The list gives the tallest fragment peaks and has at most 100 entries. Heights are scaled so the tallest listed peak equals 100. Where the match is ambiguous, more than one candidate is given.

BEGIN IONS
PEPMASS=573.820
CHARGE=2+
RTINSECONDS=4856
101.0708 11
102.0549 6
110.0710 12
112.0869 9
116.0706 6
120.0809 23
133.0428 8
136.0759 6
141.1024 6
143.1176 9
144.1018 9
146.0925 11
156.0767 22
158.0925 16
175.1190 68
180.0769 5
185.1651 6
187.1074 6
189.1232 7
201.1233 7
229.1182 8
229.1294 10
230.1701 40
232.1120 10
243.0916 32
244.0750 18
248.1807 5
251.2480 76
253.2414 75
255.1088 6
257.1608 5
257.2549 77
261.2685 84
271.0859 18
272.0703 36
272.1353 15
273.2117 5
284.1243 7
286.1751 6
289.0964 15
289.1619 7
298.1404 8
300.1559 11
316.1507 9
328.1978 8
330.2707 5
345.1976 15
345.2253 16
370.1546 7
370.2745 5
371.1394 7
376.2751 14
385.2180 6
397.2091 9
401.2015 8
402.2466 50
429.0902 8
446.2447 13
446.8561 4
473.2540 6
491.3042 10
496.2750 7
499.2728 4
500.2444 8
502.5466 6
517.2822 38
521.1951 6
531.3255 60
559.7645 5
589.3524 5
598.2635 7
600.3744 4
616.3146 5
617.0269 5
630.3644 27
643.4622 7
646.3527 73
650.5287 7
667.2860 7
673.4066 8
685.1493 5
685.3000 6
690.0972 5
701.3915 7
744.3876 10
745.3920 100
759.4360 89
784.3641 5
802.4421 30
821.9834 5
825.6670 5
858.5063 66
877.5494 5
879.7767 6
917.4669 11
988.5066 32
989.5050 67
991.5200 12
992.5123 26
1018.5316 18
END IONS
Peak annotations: 175.1190 (y1 +R), 289.1619 (y2 +N), 402.2466 (y3 +L), 701.3915 (y6 +ALD), 802.4421 (y7 +T), 345.1976 (b1 +[+229.1629]-D), 446.2447 (b2 +T), 517.2822 (b3 +A), 630.3644 (b4 +L), 745.3920 (b5 +D), 158.0925 (y1-NH3), 272.1353 (y2-NH3), 385.2180 (y3-NH3), 500.2444 (y4-NH3), 499.2728 (b3-H2O), 286.1751 (internal TAL), 300.1559 (internal ALD), 401.2015 (internal TALD), 112.0869 (imm(R-NH3)), 230.1701 (whole tag)
Likeliest peptide: [+229.1629]-DTALDLNR, secure, 99%
Elemental formula: C45[13C]4H84N13[15N]O17 | Calculated monoisotopic mass: 1145.6243 Da | Explained intensity: 26% | Bond coverage: 7 of 7 | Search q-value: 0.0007 | Order not shown by the fragments: none

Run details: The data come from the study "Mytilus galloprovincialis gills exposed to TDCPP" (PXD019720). Organism of origin: Mytilus galloprovincialis. Experimental condition: run type: fraction series; material: gills; mixed conditions: control, solvent control (acetone) and TDCPP 10 µg/L at 7 and 28 days; extract: high pH reversed-phase peptide fraction; fraction: fraction 1. The digesting enzyme was trypsin. The peptides were measured on LTQ Orbitrap Elite.